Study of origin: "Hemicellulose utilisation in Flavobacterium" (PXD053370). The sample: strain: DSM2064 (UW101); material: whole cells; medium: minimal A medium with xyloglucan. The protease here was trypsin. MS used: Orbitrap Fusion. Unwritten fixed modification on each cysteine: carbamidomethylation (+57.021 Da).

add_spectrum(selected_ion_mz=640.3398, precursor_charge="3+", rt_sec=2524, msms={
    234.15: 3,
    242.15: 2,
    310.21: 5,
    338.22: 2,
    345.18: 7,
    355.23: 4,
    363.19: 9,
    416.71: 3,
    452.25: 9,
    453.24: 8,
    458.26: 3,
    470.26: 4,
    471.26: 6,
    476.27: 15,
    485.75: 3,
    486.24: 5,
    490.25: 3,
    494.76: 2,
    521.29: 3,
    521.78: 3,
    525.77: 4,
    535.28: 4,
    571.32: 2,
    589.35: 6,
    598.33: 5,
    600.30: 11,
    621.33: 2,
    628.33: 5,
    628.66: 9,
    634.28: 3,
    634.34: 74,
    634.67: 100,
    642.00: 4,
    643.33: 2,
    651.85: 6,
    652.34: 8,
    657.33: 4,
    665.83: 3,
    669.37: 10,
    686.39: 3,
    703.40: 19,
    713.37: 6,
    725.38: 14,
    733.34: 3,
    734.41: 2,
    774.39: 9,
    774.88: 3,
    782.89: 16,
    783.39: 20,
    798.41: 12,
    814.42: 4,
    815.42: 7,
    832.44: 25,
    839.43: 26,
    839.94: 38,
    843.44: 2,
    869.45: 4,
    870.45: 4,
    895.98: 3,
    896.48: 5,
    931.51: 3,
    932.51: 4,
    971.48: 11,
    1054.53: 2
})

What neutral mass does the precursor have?
(m/z − 1.00728) × 3 = 1917.998 Da.

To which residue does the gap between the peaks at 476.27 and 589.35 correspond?
The spacing comes out at 113.08. That corresponds to leucine or isoleucine (L/I), residue mass 113.08.

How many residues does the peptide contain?
It has 16 residues.

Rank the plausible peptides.
  QLIDFKNEVENLIESK - near certain

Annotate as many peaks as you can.
y_2 at 234.15; b_2 at 242.15; y_3-H2O at 345.18; b_3 at 355.23; y_3 at 363.19; b_4-H2O at 452.25; b_4-NH3 at 453.24; y_4-H2O at 458.26; b_4 at 470.26; y_4 at 476.27; b_8-H2O 2+ at 485.75; b_8-NH3 2+ at 486.24; b_8 2+ at 494.76; b_9-H2O 2+ at 535.28; y_5 at 589.35; b_5-NH3 at 600.30; parent-H2O 3+ at 634.34; parent-NH3 3+ at 634.67; y_11-NH3 2+ at 643.33; y_11 2+ at 651.85; b_11-NH3 2+ at 657.33; b_11 2+ at 665.83; y_6 at 703.40; b_12-H2O 2+ at 713.37; y_12 2+ at 725.38; y_13-NH3 2+ at 774.39; y_13 2+ at 782.89; y_13 2+ isotope at 783.39; y_7-H2O at 814.42; y_7-NH3 at 815.42; y_7 at 832.44; y_14 2+ at 839.43; y_14 2+ isotope at 839.94; b_14 2+ at 843.44; y_15 2+ at 895.98; y_15 2+ isotope at 896.48; y_8 at 931.51; b_8-NH3 at 971.48
Further peaks fit a co-eluting peptide: SKEIYLMNAAEAYFLR (3+), giving y_4 at 598.33; y_5 at 669.37; b_6 at 734.41; y_6 at 798.41; y_7 at 869.45; y_9 at 1054.53